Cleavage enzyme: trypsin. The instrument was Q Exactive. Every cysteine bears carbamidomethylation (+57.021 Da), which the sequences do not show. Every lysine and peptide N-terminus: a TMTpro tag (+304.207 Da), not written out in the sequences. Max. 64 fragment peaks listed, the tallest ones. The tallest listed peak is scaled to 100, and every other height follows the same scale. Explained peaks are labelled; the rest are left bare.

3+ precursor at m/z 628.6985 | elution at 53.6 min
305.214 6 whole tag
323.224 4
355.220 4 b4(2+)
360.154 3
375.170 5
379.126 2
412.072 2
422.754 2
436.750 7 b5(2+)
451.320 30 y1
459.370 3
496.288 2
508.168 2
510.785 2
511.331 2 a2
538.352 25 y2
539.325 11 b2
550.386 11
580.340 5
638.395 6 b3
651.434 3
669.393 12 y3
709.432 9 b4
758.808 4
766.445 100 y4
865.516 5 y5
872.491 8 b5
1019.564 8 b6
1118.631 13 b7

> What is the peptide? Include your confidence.
PHVAYFVPMSK (confidence 90%)